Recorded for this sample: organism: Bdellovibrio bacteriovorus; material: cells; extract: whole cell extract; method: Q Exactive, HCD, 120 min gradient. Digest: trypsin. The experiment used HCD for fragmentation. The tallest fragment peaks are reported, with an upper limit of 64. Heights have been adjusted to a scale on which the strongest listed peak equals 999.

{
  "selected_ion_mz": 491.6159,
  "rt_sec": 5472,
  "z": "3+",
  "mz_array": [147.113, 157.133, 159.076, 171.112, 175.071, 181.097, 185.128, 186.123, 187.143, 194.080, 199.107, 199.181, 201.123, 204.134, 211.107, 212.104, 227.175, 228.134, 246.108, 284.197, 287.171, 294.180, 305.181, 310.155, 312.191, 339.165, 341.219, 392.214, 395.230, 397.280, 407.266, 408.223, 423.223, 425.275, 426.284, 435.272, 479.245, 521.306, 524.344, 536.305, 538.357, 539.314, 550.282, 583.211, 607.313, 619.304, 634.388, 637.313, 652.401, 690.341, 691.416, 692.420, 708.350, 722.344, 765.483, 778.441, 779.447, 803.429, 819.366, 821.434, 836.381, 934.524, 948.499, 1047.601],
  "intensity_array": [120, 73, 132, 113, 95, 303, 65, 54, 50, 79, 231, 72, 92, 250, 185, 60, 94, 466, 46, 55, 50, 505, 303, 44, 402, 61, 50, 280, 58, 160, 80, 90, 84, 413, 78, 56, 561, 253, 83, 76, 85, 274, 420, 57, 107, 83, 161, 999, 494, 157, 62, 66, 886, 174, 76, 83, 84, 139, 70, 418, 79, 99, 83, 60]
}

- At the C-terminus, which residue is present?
  Lysine (K).

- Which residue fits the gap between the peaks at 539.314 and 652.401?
  The distance between the peaks is 113.087, which fits the residue mass of leucine or isoleucine (L/I), 113.084.

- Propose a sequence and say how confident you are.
  VQPTIILASASSTGK (prob. 0.99)

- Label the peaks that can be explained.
  147.113 = y1+, 157.133 = int(LA-CO), 159.076 = int(AS), 171.112 = int(PT-CO), 175.071 = int(SS), 181.097 = int(PT-H2O), 185.128 = int(LA), 186.123 = y2-H2O+, 199.107 = int(PT), 199.181 = int(II-CO), 204.134 = y2+, 211.107 = b2-NH3+, 227.175 = int(II), 228.134 = b2+, 246.108 = int(SAS), 287.171 = y3-H2O+, 294.180 = int(PTI-H2O), 305.181 = y3+, 310.155 = y7-H2O++, 312.191 = int(PTI), 392.214 = y4+, 408.223 = b4-H2O+, 425.275 = int(PTII), 479.245 = y5+, 521.306 = b5-H2O+, 538.357 = int(PTIIL), 539.314 = b5+, 550.282 = y6+, 619.304 = y7-H2O+, 634.388 = b6-H2O+, 637.313 = y7+, 652.401 = b6+, 690.341 = y8-H2O+, 708.350 = y8+, 765.483 = b7+, 803.429 = y9-H2O+, 821.434 = y9+, 934.524 = y10+, 1047.601 = y11+

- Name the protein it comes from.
  Electron transfer flavoprotein subunit alpha (etfA, Q6MRQ3, Bdellovibrio bacteriovorus), residues 84 to 98.

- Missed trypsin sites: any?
  No missed cleavages.

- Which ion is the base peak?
  That peak, m/z 637.313, is y7+: the last 7 residues (SASSTGK), charge 1+.

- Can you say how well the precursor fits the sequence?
  By calculation the m/z is 491.6155, which means an error of +0.9 ppm.